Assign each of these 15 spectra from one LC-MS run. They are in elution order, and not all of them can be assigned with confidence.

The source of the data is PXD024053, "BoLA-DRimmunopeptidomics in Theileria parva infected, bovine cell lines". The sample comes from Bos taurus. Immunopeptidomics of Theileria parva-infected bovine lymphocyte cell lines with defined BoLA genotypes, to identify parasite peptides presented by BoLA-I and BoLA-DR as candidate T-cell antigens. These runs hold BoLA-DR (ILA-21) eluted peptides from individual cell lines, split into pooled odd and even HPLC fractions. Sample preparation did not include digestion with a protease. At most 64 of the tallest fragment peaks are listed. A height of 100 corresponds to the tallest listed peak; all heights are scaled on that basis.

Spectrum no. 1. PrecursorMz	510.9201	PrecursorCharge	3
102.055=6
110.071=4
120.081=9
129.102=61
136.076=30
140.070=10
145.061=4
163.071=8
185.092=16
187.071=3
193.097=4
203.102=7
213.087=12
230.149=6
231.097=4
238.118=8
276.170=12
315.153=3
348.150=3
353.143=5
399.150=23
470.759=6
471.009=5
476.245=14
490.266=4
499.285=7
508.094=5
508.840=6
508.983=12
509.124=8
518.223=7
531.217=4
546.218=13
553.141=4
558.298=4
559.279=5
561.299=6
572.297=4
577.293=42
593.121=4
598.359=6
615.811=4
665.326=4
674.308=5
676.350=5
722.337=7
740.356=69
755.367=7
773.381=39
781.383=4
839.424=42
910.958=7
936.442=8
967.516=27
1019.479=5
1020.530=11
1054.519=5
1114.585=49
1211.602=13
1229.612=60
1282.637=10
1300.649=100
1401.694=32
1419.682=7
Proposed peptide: ETADFKVYTKGAGSG
Match confidence: confident, 99%
Formula: C67H103N17O24
Assigned peaks:
1300.649	y13
740.356	y8
1229.612	y12
1114.585	y11
577.293	y7
839.424	y9
773.381	b7-H2O
1401.694	y14
136.076	imm. Y
967.516	y10
399.150	b4-H2O
476.245	y6
546.218	b5-H2O
1211.602	y12-H2O
276.170	int(FK)
213.087	b2-H2O
1282.637	y13-H2O
120.081	imm. F
163.071	y2
936.442	b8-H2O
203.102	a2
230.149	int(TK)
102.055	a1
674.308	b6-H2O
559.279	y7-H2O
490.266	int(DFKV)
231.097	b2
145.061	y2-H2O
348.150	y5
187.071	int(AD)

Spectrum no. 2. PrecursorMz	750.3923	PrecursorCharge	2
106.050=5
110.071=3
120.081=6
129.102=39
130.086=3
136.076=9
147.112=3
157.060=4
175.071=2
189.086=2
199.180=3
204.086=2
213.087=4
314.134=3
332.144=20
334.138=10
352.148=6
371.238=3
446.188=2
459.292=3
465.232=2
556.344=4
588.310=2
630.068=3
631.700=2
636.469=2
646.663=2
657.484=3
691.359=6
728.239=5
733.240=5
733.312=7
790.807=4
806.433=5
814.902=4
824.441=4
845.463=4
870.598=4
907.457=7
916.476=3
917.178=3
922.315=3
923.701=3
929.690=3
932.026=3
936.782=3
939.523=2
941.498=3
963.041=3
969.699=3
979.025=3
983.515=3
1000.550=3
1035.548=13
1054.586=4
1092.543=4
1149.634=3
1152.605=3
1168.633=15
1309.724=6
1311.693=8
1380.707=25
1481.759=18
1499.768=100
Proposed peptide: STYIKKIGYNPDT
Match confidence: confident, 99%
Formula: C68H106N16O22
Assigned peaks:
1499.768	p
1380.707	b12
332.144	y3
1168.633	b10
1035.548	y9
334.138	b3-H2O
136.076	imm. Y
1311.693	y11
907.457	y8
352.148	b3
1054.586	b9
314.134	y3-H2O
189.086	b2
446.188	y4
465.232	b4

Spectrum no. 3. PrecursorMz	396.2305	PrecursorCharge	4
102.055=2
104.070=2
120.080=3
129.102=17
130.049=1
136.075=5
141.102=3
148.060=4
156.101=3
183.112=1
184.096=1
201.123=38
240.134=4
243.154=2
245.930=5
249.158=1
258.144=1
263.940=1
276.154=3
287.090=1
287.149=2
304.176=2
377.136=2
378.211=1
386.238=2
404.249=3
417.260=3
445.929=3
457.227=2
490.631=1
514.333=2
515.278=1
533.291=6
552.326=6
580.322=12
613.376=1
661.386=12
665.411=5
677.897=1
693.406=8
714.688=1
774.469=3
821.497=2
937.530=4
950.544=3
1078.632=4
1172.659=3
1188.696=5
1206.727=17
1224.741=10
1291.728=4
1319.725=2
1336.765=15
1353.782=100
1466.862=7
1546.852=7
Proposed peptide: DIFRIYIKEKKE
Match confidence: confident, 99%
Formula: C74H120N18O20
Assigned peaks:
1353.782	y10
201.123	a2
1336.765	y10-NH3
661.386	y5
580.322	int(FRIY)
1466.862	y11
533.291	y4
1188.696	y9-H2O
136.075	imm. Y
148.060	y1
937.530	y7
774.469	y6
404.249	y3
276.154	y2
417.260	int(IFR)
120.080	imm. F
102.055	imm. E
514.333	int(KEKK)
304.176	int(FR)
386.238	y3-H2O
515.278	y4-H2O
258.144	y2-H2O
130.049	y1-H2O

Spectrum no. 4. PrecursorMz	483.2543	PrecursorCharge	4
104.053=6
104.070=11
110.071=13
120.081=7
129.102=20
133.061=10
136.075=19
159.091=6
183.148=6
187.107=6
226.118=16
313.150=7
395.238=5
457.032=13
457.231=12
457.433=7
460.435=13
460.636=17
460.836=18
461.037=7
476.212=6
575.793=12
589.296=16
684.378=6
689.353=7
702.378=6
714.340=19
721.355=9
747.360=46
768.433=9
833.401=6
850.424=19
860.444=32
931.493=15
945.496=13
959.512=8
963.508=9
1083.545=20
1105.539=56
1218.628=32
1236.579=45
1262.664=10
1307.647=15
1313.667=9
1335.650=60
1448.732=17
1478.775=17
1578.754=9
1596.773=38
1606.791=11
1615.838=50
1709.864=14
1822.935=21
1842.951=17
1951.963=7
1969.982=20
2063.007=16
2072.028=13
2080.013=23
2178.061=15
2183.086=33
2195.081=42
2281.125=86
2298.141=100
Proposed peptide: SNIHFITWYKENLHK
Match confidence: probable, 90%
Formula: C91H132N24O23
Assigned peaks:
1615.838	y12
1218.628	y9
129.102	y1-H2O
136.075	imm. Y
1842.951	y14
1478.775	y11
931.493	y7
110.071	imm. H
768.433	y6
120.081	imm. F
159.091	imm. W

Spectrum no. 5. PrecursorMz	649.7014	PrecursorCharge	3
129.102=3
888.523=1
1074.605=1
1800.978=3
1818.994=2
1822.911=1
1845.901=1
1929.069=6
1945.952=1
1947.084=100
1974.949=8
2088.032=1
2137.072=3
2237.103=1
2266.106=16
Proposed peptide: FGERALKAWSVARLSQK
Match confidence: possible, 60%
Assigned peaks:
1947.084	p
1800.978	b16
129.102	y1-H2O
888.523	y8
1074.605	y9

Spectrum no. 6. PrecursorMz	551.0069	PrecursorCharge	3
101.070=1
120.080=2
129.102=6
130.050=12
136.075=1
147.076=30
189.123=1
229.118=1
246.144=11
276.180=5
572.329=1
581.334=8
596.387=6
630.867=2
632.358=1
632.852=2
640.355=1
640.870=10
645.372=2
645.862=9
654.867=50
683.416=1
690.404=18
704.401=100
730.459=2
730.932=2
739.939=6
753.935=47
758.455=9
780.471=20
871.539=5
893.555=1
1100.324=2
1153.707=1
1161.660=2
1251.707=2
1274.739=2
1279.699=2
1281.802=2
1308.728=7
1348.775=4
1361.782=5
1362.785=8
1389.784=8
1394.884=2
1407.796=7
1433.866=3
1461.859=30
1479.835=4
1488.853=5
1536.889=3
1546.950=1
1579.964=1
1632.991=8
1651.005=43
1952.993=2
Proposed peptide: AGQLKFIIPSPKRPV
Match confidence: probable, 90%
Formula: C78H131N21O18
Assigned peaks:
1651.005	p
780.471	y7
758.455	b7
596.387	y5
871.539	b8
120.080	imm. F
1394.884	y12
645.372	b6
1281.802	y11
730.459	a7
683.416	y6
101.070	a2
1579.964	y14
1153.707	y10
893.555	y8

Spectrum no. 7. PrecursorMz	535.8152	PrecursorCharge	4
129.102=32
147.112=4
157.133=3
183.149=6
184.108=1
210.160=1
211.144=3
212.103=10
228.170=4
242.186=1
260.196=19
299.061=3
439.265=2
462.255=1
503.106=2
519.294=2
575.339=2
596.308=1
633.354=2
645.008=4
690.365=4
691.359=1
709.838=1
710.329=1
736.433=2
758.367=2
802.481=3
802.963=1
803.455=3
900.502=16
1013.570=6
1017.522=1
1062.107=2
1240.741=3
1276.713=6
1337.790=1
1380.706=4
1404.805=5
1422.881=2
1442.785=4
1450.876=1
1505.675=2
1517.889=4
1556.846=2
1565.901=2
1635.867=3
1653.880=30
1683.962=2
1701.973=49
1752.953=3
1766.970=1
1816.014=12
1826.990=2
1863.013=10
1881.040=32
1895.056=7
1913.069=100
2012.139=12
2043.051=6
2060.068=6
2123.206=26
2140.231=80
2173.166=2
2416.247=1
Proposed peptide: KVPNPSLKTFKPIDLSDLK
Match confidence: confident, 99%
Formula: C99H166N24O28
Assigned peaks:
1913.069	y17
2140.231	p
1701.973	y15
129.102	y1-H2O
1881.040	b17
260.196	y2
900.502	y8
2012.139	y18
1816.014	y16
212.103	int(PN)
1895.056	y17-H2O
1276.713	y11
1404.805	y12
228.170	b2
1517.889	y13
147.112	y1
690.365	y6
803.455	y7
1240.741	b11
211.144	b2-NH3
1683.962	y15-H2O
575.339	y5
1422.881	a13
439.265	b4
736.433	b7
1565.901	b14
519.294	b5-NH3
1450.876	b13
184.108	int(PN-CO)
242.186	y2-H2O
802.963	y14++
210.160	b2-H2O
462.255	y4
1337.790	b12

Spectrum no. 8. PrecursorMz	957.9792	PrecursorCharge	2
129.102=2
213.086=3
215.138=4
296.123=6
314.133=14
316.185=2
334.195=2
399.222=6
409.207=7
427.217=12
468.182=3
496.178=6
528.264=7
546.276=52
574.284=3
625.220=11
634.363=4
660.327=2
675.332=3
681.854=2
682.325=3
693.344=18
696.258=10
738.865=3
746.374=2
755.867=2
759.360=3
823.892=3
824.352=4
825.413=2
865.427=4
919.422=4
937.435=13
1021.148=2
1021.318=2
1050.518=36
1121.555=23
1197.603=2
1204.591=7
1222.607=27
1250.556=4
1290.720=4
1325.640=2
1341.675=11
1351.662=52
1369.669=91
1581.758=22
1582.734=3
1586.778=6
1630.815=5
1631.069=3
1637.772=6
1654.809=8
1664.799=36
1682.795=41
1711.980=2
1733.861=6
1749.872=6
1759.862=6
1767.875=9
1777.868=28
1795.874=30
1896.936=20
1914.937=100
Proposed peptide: GDDAHEAKLIATFPDTLT
Match confidence: confident, 99%
Formula: C84H131N21O30
Assigned peaks:
1914.937	p
1369.669	b13
1351.662	b13-H2O
546.276	y5
1682.795	b16
1050.518	b10
1664.799	b16-H2O
1795.874	b17
1777.868	b17-H2O
1222.607	b12
1121.555	b11
1581.758	b15
693.344	y6
314.133	int(PDT)
937.435	b9
427.217	int(PDTL)
1341.675	a13
625.220	b6
696.258	b7
1767.875	a17
1654.809	a16
1204.591	b12-H2O
528.264	y5-H2O
296.123	int(PDT-H2O)
496.178	b5
824.352	b8
865.427	y8
1290.720	y12
215.138	y2-H2O
919.422	b9-H2O
213.086	int(PD)
468.182	a5
675.332	y6-H2O
316.185	y3-H2O
334.195	y3

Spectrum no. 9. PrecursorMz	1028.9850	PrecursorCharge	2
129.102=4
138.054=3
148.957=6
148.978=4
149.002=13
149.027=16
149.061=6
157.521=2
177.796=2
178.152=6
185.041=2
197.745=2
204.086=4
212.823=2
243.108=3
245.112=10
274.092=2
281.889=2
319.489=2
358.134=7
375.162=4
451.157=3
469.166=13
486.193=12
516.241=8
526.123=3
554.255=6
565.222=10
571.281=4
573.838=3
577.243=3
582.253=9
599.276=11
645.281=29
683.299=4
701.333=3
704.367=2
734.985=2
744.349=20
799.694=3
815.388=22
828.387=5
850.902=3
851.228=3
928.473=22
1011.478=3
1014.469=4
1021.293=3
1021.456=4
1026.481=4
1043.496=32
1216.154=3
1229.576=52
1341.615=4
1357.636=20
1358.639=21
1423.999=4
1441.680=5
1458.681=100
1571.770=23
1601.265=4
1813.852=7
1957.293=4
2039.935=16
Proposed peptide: GADNQITQWDLAVERDPE
Match confidence: confident, 99%
Formula: C87H133N25O33
Assigned peaks:
1458.681	y12
1229.576	y10
1043.496	y9
645.281	y5
1571.770	y13
928.473	y8
815.388	y7
1358.639	y11 isotope
744.349	y6
1357.636	y11
469.166	b5-NH3
486.193	b5
599.276	b6
245.112	y2
582.253	b6-NH3
516.241	y4
1813.852	y15
358.134	b4
828.387	b8
683.299	b7-NH3
571.281	a6
1014.469	b9
243.108	int(NQ)

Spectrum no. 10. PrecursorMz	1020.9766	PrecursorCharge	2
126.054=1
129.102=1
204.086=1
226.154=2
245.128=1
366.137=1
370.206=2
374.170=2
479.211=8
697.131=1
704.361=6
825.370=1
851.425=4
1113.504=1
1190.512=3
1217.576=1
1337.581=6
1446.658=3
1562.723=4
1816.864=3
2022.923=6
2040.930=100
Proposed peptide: [Gln->pyro-Glu]-QNPSGKTEYMAFPKPFES
Match confidence: probable, 90%
Formula: C93H133N21O29S
Assigned peaks:
2040.930	p
479.211	y4
704.361	y6
1337.581	b12
1562.723	b14
851.425	y7
1446.658	y12
1190.512	b11
370.206	int(PSGK)
374.170	int(PFE)
825.370	b8

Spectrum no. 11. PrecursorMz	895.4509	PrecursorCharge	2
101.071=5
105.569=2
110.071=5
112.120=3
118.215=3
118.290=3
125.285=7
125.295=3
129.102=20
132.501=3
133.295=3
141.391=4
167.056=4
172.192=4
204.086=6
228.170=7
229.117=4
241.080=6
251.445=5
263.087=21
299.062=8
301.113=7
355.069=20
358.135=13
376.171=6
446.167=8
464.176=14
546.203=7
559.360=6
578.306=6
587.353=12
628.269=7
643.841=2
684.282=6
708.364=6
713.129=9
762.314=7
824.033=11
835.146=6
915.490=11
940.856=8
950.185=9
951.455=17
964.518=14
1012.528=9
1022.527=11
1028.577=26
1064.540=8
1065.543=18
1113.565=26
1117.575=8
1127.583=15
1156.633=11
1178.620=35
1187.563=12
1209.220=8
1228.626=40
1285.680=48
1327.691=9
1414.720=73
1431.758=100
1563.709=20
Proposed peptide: KVPYVAQEIQEEIDE
Match confidence: confident, 99%
Formula: C79H124N18O29
Assigned peaks:
1414.720	b12
1285.680	b11
1028.577	b9
263.087	y2
587.353	b5
1156.633	b10
915.490	b8
762.314	y6
228.170	b2
559.360	a5
376.171	y3
101.071	imm. Q

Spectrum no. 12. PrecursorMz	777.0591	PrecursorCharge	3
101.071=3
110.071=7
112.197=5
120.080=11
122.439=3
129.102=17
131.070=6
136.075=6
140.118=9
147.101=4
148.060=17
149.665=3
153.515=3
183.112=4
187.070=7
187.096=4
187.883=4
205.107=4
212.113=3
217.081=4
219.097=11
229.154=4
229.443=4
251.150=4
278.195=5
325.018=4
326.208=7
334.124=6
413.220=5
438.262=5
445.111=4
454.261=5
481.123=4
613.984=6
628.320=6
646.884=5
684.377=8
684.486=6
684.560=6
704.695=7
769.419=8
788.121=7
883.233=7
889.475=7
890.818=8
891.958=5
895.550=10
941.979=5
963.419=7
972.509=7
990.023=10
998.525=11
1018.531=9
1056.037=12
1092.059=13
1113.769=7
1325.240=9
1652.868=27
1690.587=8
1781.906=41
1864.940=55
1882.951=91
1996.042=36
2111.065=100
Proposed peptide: [Gln->pyro-Glu]-QAIRKKMDLIDLEDETIDAE
Match confidence: probable, 90%
Formula: C99H165N25O37S
Assigned peaks:
2111.065	b18
1882.951	b16
1864.940	b16-H2O
1781.906	b15
1996.042	b17
1652.868	b14
148.060	y1
1056.037	b18++
219.097	y2
998.525	b17++
769.419	b13++
187.070	int(DA)
334.124	y3
941.979	b16++
101.071	imm. Q

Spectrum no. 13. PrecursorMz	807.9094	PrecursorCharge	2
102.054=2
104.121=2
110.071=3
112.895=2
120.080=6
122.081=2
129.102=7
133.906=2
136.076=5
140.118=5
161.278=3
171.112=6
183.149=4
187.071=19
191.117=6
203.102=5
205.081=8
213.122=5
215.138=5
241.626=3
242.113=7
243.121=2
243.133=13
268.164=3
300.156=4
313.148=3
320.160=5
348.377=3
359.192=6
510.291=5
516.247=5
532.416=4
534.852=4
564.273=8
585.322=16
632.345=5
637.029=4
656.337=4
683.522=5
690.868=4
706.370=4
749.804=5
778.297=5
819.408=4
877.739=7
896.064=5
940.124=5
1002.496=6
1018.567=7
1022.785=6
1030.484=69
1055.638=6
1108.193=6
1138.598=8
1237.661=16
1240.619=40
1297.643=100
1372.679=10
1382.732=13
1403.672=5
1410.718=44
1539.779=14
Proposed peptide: LEEELRMEPLGLEG
Match confidence: confident, 99%
Formula: C69H115N17O25S
Assigned peaks:
1297.643	b11
1030.484	b8
1410.718	b12
1240.619	b10
187.071	y2-H2O
585.322	y6
1539.779	b13
1382.732	a12
243.133	b2
1372.679	y12
205.081	y2
564.273	b9++
171.112	int(LG)
215.138	a2
510.291	int(PLGLE)
300.156	y3-H2O
268.164	int(PLG)
102.054	imm. E

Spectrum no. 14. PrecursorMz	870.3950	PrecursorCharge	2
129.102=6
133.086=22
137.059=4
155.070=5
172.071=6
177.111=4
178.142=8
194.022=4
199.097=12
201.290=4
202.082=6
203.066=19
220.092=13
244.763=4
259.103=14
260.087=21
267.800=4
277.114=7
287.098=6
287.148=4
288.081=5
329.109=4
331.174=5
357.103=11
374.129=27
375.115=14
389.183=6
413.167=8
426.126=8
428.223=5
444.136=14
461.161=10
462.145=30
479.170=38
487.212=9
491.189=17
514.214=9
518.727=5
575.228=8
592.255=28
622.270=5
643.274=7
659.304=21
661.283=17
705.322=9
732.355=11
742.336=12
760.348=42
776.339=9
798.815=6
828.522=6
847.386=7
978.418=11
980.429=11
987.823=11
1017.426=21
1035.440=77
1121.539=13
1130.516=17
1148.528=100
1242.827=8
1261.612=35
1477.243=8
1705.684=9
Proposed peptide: TPEGEFVSMGIISDGNS
Match confidence: confident, 99%
Formula: C73H114N18O29S
Assigned peaks:
1148.528	b11
1035.440	b10
760.348	b7
479.170	y5
1261.612	b12
462.145	y5-NH3
592.255	y6
374.129	y4-H2O
260.087	y3-NH3
659.304	int(PEGEFV)
1017.426	b10-H2O
203.066	y2-NH3
1130.516	b11-H2O
661.283	b6
259.103	y3-H2O
375.115	y4-NH3
220.092	y2
742.336	b7-H2O
978.418	b9
980.429	y10
732.355	a7
461.161	y5-H2O
514.214	b5
413.167	int(PEGE)
575.228	y6-NH3
277.114	y3
643.274	b6-H2O
847.386	b8
202.082	y2-H2O
172.071	int(GN)
389.183	int(SMGI)
287.098	int(DGN)

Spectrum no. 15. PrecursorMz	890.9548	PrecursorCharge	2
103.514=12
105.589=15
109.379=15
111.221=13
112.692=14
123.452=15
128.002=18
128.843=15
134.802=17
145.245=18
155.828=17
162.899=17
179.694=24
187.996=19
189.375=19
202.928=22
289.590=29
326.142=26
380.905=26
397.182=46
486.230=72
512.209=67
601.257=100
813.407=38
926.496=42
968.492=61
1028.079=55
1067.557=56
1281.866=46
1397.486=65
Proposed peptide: GPIEEDTILVIDPNNAA
Match confidence: probable, 90%
Formula: C77H125N19O29
Assigned peaks:
601.257	y6
486.230	y5
968.492	b9
1067.557	b10
397.182	int(PNNA)
926.496	y9
813.407	y8